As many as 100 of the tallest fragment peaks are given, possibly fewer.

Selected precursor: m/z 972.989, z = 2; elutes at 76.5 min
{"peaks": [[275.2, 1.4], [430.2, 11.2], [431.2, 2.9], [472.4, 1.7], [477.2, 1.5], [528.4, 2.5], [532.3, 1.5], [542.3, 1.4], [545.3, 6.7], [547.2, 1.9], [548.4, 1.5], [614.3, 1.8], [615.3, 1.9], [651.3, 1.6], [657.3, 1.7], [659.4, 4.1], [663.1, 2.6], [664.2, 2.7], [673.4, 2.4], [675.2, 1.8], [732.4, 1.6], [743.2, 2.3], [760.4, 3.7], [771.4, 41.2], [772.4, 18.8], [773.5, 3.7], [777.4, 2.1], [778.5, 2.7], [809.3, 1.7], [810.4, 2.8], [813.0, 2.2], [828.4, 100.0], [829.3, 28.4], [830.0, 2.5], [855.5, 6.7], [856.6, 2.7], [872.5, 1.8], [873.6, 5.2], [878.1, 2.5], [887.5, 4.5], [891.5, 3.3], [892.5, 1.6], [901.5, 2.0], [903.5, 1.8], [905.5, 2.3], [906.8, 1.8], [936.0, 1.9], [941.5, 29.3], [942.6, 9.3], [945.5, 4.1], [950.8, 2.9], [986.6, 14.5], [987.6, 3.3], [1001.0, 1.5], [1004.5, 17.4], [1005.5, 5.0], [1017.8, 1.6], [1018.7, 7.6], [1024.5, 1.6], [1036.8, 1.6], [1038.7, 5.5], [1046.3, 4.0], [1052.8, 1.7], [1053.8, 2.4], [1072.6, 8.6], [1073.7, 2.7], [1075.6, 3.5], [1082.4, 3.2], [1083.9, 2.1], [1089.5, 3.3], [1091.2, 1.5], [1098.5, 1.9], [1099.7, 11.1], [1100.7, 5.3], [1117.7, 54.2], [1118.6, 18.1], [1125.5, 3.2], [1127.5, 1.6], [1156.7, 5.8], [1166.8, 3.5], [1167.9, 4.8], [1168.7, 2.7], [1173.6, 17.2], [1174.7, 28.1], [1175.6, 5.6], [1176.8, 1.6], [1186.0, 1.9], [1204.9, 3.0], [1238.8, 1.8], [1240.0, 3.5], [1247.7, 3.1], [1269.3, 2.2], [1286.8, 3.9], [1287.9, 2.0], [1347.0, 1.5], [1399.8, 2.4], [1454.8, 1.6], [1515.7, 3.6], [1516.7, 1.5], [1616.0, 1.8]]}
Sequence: MVVTDLITMLGPEDPDAK (99%)
PTMs: none
Molecular formula: C84H141N19O29S2
Calculated monoisotopic mass: 1943.9584 Da
Bond coverage: 10 of 17
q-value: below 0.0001
Observed mass: 1943.963 Da
Residues whose order the peaks leave open: M1-T4, P12-E13, P15-K18
Peak identities:
  430.2 y(4)
  431.2 b(4)
  545.3 y(5)
  659.4 b(6)
  771.4 y(7)
  772.4 b(7)
  773.5 b(7) iso1
  810.4 y(8)-H2O
  828.4 y(8)
  829.3 y(8) iso1
  855.5 b(8)-H2O
  856.6 b(8)-H2O iso1
  873.6 b(8)
  941.5 y(9)
  942.6 y(9) iso1
  986.6 b(9)-H2O
  1004.5 b(9)
  1005.5 b(9) iso1
  1072.6 y(10)
  1073.7 y(10) iso1
  1099.7 b(10)-H2O
  1100.7 b(10)-H2O iso1
  1117.7 b(10)
  1118.6 b(10) iso1
  1173.6 y(11)
  1174.7 b(11)
  1175.6 b(11) iso1
  1286.8 y(12)
  1287.9 y(12) iso1
  1399.8 y(13)
  1515.7 b(14)
  1516.7 b(14) iso1

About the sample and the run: Sample organism: Cutibacterium granulosum DSM 20700. The proteins had been digested by trypsin. Instrument: Orbitrap Fusion Lumos (fragmentation by CID). Fragment m/z values are accurate only to about 0.5.